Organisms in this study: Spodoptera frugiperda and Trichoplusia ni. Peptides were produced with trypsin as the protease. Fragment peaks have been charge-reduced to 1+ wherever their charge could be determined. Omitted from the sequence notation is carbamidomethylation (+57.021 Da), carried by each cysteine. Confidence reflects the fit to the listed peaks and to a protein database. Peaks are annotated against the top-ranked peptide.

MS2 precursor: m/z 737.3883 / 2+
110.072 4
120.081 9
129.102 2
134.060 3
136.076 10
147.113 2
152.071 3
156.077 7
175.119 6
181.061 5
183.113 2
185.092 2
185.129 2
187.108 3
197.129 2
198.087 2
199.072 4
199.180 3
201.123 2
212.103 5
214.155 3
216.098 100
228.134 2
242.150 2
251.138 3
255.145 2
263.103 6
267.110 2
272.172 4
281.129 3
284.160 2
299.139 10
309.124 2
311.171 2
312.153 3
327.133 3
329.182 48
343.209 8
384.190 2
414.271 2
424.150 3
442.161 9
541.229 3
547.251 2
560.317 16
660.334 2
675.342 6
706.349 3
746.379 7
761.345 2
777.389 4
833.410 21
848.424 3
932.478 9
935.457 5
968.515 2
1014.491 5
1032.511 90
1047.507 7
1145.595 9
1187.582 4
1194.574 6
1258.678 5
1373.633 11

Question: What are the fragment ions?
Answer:
imm F 120.081
y1 175.119
PS internal 185.092
b2-H2O 198.087
b2-NH3 199.072
QI-CO internal 214.155
b2 216.098
QI internal 242.150
y2-NH3 255.145
y2 272.172
b3-H2O 311.171
b3-NH3 312.153
b3 329.182
y3 343.209
y6 706.349
y7 777.389
y8 848.424
y9 935.457
y10-H2O 1014.491
y10 1032.511
y11 1145.595
y12 1258.678

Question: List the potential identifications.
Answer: SQIIPSAASFEAPR
Match probability: 0.99
Runners-up: none

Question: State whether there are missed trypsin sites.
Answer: None were missed.